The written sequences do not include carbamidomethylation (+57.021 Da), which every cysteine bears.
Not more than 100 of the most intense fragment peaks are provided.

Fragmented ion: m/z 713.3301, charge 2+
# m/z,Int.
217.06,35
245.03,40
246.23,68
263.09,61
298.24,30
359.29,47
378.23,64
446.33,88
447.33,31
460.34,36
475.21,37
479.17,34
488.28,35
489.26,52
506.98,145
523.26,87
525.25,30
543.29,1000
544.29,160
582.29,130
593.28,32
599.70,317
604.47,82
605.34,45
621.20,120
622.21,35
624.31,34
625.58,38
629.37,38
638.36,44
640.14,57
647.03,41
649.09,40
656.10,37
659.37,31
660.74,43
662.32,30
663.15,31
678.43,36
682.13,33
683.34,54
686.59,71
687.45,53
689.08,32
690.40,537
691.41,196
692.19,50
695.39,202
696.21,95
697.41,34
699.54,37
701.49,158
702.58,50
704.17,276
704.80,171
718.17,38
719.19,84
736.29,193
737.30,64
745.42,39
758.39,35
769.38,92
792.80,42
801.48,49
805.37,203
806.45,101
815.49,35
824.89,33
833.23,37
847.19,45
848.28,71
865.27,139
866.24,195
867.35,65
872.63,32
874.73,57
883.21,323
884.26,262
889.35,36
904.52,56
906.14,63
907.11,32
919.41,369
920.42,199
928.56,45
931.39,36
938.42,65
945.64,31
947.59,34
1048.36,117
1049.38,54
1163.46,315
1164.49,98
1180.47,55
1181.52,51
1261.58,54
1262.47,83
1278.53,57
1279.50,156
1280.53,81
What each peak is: 246.23 y2 +VK; 359.29 y3 +L; 446.33 y4 +S; 543.29 y5 +P; 690.40 y6 +F; 805.37 y7 +D; 919.41 y8 +N; 1048.36 y9 +E; 1163.46 y10 +D; 582.29 y10 2+; 1278.53 y11 +D; 263.09 b2 +FD; 506.98 b4 +DE; 621.20 b5 +N; 736.29 b6 +D; 883.21 b7 +F; 1180.47 b10 +PSL; 1279.50 b11 +V; 525.25 y5-H2O; 245.03 b2-H2O; 718.17 b6-H2O; 719.19 b6-NH3; 865.27 b7-H2O; 866.24 b7-NH3; 1262.47 b11-NH3; 479.17 a4; 704.17 precursor-H2O 2+; 447.33 y4 13C; 544.29 y5 13C; 622.21 b5 13C; 691.41 y6 13C; 737.30 b6 13C; 806.45 y7 13C; 867.35 b7-NH3 13C; 920.42 y8 13C; 1164.49 y10 13C; 1181.52 b10 13C; 1280.53 b11 13C
Matches:
1) FDDENDFPSLVK (0.99)
Formula: C64H92N14O23
Theoretical neutral mass: 1424.6460 Da
Precursor mass error: -0.2 ppm
Share of listed intensity explained: 62%
Bond coverage: 11 of 11
Species: Magallana gigas

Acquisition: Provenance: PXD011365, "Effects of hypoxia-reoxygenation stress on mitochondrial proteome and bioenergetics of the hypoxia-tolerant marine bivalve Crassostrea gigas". The sample originates from Magallana gigas. Recorded for this sample: material: gill mitochondria; extract: phosphoprotein-enriched mitochondrial proteins. The protein sample was treated with trypsin for digestion. Fragmentation = CID. Expect fragment mass errors of up to 0.5 m/z.